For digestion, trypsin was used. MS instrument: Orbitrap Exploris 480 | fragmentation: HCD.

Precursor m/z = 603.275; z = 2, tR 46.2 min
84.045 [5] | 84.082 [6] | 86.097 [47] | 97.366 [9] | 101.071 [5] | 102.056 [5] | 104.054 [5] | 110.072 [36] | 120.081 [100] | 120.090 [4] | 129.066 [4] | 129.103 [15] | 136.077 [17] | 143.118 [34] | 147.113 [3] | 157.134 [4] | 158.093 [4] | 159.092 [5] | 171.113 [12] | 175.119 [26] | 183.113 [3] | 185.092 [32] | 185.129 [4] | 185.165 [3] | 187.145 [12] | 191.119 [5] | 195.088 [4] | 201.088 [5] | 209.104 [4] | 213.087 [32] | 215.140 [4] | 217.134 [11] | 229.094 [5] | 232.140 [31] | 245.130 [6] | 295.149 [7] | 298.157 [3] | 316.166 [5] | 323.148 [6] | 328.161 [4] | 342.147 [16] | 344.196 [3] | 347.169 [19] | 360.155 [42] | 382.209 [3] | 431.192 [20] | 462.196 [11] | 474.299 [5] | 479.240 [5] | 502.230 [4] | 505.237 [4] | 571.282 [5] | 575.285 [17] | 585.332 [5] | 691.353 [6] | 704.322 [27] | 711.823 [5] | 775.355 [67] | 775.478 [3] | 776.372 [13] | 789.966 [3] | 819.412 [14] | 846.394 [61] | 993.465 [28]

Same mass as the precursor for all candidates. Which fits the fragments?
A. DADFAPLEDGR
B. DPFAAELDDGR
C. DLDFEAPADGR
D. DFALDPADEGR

B, that is, DPFAAELDDGR. Series b and y, matched ions: 4 for A, 12 for B, 3 for C and 2 for D.

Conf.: secure, 99%
Matched peaks:
Imm-E-H2O 84.05
Imm-L/I 86.10
Imm-E 102.06
Imm-F 120.08
y1-NH3+ 158.09
y1+ 175.12
a2+ 185.09
int. AE 201.09
b2+ 213.09
int. PF-CO 217.13
y2+ 232.14
int. PF 245.13
int. PFA 316.17
b3-H2O+ 342.15
y3+ 347.17
b3+ 360.16
b4+ 431.19
y4+ 462.20
b5+ 502.23
y6+ 704.32
y7+ 775.36
y8+ 846.39
y9+ 993.47